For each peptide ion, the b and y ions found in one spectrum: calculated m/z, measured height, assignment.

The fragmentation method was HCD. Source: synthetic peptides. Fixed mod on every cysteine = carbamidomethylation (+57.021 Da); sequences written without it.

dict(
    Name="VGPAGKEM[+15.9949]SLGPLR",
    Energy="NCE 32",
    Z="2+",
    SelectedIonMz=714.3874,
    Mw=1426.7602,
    peaks=[(175.119, 158, "y(1)"), (254.150, 108, "b(3)"), (325.187, 103, "b(4)"), (382.208, 125, "b(5)"), (385.256, 72, "y(3)"), (442.277, 240, "y(4)"), (510.303, 63, "b(6)"), (523.787, 30, "y(9)^2"), (552.298, 198, "y(10)^2"), (555.361, 82, "y(5)"), (587.816, 52, "y(11)^2"), (627.332, 25, "b(13)^2"), (636.342, 999, "y(12)^2"), (639.346, 82, "b(7)"), (642.393, 102, "y(6)"), (664.853, 839, "y(13)^2"), (789.429, 132, "y(7)"), (918.471, 276, "y(8)"), (986.498, 26, "b(10)"), (1046.566, 83, "y(9)"), (1103.588, 300, "y(10)"), (1174.625, 76, "y(11)"), (1271.678, 32, "y(12)")]
)

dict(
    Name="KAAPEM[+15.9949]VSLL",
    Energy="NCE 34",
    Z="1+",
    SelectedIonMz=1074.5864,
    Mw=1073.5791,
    peaks=[(200.139, 49, "b(2)"), (245.186, 74, "y(2)"), (271.176, 561, "b(3)"), (332.218, 80, "y(3)"), (368.229, 168, "b(4)"), (431.286, 51, "y(4)"), (497.272, 999, "b(5)"), (578.322, 117, "y(5)"), (644.307, 597, "b(6)"), (707.364, 48, "y(6)"), (743.376, 888, "b(7)"), (804.417, 919, "y(7)"), (830.408, 459, "b(8)"), (875.454, 390, "y(8)"), (943.492, 642, "b(9)"), (946.491, 46, "y(9)")]
)

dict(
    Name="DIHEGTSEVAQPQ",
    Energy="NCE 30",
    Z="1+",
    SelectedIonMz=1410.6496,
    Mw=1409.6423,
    peaks=[(244.129, 481, "y(2)"), (366.177, 999, "b(3)"), (495.220, 949, "b(4)"), (552.241, 375, "b(5)"), (653.289, 528, "b(6)"), (740.321, 320, "b(7)"), (869.364, 978, "b(8)"), (968.432, 959, "b(9)"), (1039.469, 920, "b(10)"), (1167.528, 416, "b(11)")]
)

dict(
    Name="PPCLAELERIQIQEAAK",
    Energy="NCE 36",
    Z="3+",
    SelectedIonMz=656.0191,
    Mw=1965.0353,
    peaks=[(147.113, 999, "y(1)"), (218.150, 451, "y(2)"), (289.187, 423, "y(3)"), (355.143, 109, "b(3)"), (418.230, 83, "y(4)"), (533.771, 100, "b(9)^2"), (539.265, 119, "b(5)"), (654.342, 779, "b(11)^2"), (668.307, 101, "b(6)"), (710.884, 324, "b(12)^2"), (749.915, 396, "y(13)^2"), (774.914, 404, "b(13)^2"), (806.457, 401, "y(14)^2"), (839.435, 725, "b(14)^2"), (874.954, 126, "b(15)^2"), (886.472, 630, "y(15)^2"), (934.999, 370, "y(16)^2"), (1066.535, 301, "b(9)")]
)

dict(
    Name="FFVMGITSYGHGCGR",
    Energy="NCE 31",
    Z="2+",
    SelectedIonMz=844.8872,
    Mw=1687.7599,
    peaks=[(175.119, 42, "y(1)"), (295.144, 999, "b(2)"), (392.171, 31, "y(3)"), (394.213, 342, "b(3)"), (449.193, 141, "y(4)"), (497.712, 89, "y(9)^2"), (582.274, 36, "b(5)"), (582.764, 120, "y(11)^2"), (586.251, 161, "y(5)"), (643.273, 258, "y(6)"), (648.285, 285, "y(12)^2"), (697.819, 176, "y(13)^2"), (771.353, 29, "y(14)^2"), (806.336, 207, "y(7)"), (893.368, 380, "y(8)"), (994.416, 900, "y(9)"), (1107.500, 224, "y(10)"), (1164.521, 778, "y(11)"), (1295.562, 583, "y(12)"), (1394.630, 202, "y(13)")]
)

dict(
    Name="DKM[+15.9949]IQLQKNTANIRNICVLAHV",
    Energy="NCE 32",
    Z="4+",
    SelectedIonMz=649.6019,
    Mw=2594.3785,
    peaks=[(118.086, 69, "y(1)"), (244.129, 368, "b(2)"), (255.145, 999, "y(2)"), (316.657, 57, "b(5)^2"), (326.182, 241, "y(3)"), (373.199, 23, "b(6)^2"), (391.165, 106, "b(3)"), (406.217, 9, "b(10)^3"), (437.229, 8, "b(7)^2"), (439.266, 82, "y(4)"), (494.273, 11, "y(13)^3"), (504.249, 99, "b(4)"), (538.335, 26, "y(5)"), (558.298, 51, "b(9)^2"), (574.986, 125, "y(15)^3"), (597.842, 38, "y(10)^2"), (608.821, 47, "b(10)^2"), (617.672, 24, "y(16)^3"), (632.307, 142, "b(5)"), (633.347, 67, "b(16)^3"), (644.340, 40, "b(11)^2"), (654.864, 92, "y(11)^2"), (655.367, 108, "y(17)^3"), (686.691, 204, "b(17)^3"), (690.382, 172, "y(12)^2"), (698.053, 66, "y(18)^3"), (719.714, 125, "b(18)^3"), (735.748, 121, "y(19)^3"), (740.906, 213, "y(13)^2"), (745.391, 92, "b(6)"), (757.408, 63, "b(19)^3"), (784.759, 162, "y(20)^3"), (797.928, 364, "y(14)^2"), (827.458, 31, "y(21)^3"), (861.975, 163, "y(15)^2"), (873.450, 47, "b(7)"), (926.005, 57, "y(16)^2"), (982.547, 66, "y(17)^2"), (1029.533, 55, "b(17)^2"), (1079.067, 81, "b(18)^2")]
)